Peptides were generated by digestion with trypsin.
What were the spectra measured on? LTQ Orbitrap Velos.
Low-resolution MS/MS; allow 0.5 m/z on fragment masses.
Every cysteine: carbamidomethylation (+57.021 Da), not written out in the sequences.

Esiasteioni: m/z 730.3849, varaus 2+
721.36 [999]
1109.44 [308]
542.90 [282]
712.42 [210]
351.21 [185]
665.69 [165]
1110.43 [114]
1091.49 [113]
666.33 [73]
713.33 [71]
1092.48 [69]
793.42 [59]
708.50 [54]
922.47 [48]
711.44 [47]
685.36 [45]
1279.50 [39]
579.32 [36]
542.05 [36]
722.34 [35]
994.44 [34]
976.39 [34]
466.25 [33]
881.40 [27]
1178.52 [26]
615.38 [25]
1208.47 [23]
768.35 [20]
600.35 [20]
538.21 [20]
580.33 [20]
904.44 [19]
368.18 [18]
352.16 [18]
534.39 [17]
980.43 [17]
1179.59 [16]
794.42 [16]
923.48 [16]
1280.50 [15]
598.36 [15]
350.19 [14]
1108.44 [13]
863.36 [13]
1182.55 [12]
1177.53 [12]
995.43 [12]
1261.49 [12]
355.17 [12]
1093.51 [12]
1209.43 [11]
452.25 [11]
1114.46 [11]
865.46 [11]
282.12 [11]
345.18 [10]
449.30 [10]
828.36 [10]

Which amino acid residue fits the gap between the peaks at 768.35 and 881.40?
The peaks are 113.05 apart, matching leucine or isoleucine (L/I) with residue mass 113.08.

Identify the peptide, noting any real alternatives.
EMDR[+6.0201]ETLIDVAR[+6.0201], 99%

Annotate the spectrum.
{"351.21": "y3", "352.16": "y3 M+1", "466.25": "y4", "542.90": "y9 2+", "579.32": "y5", "600.35": "y10 2+", "665.69": "y11 2+", "721.36": "prec-H2O 2+", "768.35": "b6", "793.42": "y7", "794.42": "y7 M+1", "881.40": "b7", "922.47": "y8", "923.48": "y8 M+1", "976.39": "b8-H2O", "994.44": "b8", "995.43": "b8 M+1", "1091.49": "b9-H2O", "1109.44": "b9", "1110.43": "b9 M+1", "1208.47": "b10", "1209.43": "b10 M+1", "1279.50": "b11", "1280.50": "b11 M+1"}